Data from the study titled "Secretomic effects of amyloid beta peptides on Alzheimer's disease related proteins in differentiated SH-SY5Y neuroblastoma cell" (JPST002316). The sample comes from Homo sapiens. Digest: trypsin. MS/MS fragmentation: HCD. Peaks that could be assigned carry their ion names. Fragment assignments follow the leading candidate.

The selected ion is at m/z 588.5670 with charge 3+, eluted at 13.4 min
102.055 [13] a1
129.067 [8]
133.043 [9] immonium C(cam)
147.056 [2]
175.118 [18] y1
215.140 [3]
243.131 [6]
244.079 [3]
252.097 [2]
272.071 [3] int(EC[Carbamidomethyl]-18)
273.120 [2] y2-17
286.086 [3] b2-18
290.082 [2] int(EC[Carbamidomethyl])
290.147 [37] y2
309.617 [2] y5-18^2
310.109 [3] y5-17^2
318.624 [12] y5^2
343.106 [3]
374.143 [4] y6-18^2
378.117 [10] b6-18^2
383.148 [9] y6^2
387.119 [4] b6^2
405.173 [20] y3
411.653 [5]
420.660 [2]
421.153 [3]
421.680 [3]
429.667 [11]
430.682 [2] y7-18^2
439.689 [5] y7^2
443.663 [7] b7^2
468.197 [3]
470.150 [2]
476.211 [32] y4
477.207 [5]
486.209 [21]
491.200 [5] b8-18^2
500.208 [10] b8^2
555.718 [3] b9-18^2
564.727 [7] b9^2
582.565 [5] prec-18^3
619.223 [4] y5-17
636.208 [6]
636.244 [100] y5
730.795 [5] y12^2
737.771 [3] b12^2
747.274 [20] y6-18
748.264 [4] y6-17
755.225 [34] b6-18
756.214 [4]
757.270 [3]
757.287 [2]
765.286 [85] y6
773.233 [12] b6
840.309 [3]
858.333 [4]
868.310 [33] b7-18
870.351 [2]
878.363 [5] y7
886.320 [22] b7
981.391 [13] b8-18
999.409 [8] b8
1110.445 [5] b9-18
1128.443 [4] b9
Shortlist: {"EC[Propionamide]C[Carbamidomethyl]HGDLLEC[Carbamidomethyl]ADDR": "75%"}
Precursor neutral mass: 1762.679 Da